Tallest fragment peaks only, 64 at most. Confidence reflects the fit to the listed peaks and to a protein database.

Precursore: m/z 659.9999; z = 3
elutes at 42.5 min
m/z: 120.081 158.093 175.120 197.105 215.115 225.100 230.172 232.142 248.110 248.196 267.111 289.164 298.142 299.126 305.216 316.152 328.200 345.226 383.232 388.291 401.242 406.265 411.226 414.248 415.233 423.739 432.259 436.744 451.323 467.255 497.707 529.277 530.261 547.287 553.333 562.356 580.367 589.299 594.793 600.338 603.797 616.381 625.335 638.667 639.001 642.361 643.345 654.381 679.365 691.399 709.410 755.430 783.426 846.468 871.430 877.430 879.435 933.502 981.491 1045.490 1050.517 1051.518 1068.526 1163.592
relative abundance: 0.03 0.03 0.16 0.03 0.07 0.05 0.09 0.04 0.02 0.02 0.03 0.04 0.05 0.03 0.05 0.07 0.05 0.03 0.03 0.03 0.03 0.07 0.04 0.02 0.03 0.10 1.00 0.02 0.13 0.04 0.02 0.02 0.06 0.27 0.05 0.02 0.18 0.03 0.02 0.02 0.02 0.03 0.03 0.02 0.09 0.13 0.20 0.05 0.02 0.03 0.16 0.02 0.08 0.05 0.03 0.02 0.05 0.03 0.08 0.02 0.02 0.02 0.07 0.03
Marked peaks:
  120.08 Imm-F
  305.22 tag ion
  406.27 b1
  423.74 y4++
  451.32 y1
  467.26 y5++
  553.33 b2
  562.36 y2-H2O
  580.37 y2
  638.67 prec-CH4SO+++
  654.38 b3
  691.40 y3-H2O
  709.41 y3
  755.43 a4
  783.43 b4
  846.47 y4
  933.50 y5
  981.49 b6-CH4SO
  1045.49 b6
  1068.53 b7-CH4SO
Proposed sequence: [TMTpro]-TFTEM[Oxidation]DSHEEK[TMTpro]
ID confidence: 99%
Modified residues: a TMTpro tag on the N-terminus, oxidation on M5 and a TMTpro tag on K11
Calculated mass: 1976.9647 Da
Backbone bonds with an ion: 9 of 10
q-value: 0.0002
From protein: Coatomer subunit delta (Arcn1, Q5XJY5)
Protein positions: 132-142
Protein's organism: Mus musculus
Neutral mass: 1976.978 Da

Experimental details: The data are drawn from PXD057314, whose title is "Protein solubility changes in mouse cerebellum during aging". Sample organism: Mus musculus. The sample: run type: fraction series; material: cerebellum; fraction: 54. Proteins were proteolysed with trypsin. Tandem mass spectra were obtained on Orbitrap Exploris 480 by means of HCD fragmentation.